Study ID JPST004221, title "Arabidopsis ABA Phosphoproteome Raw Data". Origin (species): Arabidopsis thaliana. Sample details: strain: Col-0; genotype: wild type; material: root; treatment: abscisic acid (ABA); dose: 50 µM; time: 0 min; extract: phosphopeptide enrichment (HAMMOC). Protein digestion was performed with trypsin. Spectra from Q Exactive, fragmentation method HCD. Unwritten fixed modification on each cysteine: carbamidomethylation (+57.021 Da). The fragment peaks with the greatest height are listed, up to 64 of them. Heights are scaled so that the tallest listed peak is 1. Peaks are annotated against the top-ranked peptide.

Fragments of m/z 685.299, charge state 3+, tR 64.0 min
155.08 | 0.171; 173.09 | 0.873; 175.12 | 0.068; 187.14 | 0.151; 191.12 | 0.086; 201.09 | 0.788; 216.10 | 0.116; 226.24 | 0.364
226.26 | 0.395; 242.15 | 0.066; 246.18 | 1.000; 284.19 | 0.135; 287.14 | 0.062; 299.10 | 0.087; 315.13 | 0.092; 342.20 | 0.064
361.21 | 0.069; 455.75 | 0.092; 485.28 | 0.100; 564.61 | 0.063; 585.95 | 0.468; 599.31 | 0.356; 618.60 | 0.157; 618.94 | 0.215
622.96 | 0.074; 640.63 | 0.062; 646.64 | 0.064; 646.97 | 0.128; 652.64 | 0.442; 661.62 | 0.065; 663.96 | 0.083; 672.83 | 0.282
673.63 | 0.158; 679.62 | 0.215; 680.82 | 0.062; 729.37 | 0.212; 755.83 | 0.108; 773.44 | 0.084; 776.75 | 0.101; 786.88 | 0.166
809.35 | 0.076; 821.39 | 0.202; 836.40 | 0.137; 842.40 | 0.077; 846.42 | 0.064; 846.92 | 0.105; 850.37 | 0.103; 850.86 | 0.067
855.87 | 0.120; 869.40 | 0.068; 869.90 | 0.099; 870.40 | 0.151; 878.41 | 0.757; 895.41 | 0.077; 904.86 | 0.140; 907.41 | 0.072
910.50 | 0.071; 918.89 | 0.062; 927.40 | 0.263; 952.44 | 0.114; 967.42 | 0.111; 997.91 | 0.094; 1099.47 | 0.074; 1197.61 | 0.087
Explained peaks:
ion	m/z
y2 +VK	246.18
y3 +D	361.21
y7	773.44
y8 +H	910.50
y8(2+)	455.75
y11 +GTE	1197.61
y11(2+)	599.31
y12(2+) +M[Oxidation]	672.83
y13(2+) +L	729.37
y14(2+) +D	786.88
y16(2+) +NS[Phospho]	927.40
y16(3+)	618.60
y17(3+) +E	661.62
b2 +AE	201.09
b3 +N	315.13
b16(2+)	904.86
y15-H3PO4(2+)	821.39
y16-H3PO4(2+)	878.41
y16-CH4SO(2+)	895.41
y16-NH3(2+)	918.89
b16-H3PO4(2+)	855.87
a2	173.09
a3	287.14
parent-H3PO4(3+)	652.64
parent-CH4SO(3+)	663.96
parent-NH3(3+)	679.62
ILD internal	342.20
y16(3+) 13C	618.94
Best match: AENS[Phospho]DLM[Oxidation]GTEHGEILDVK - near certain
Mods: phosphorylation on S4 and oxidation on M7
Molecular formula: C81H133N22O36PS
Calculated monoisotopic mass: 2052.8711 Da
Explained intensity: 62%
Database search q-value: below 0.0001
Neutral mass: 2052.875 Da
Order taken from the database: G8-E10, G12-L15, V17-K18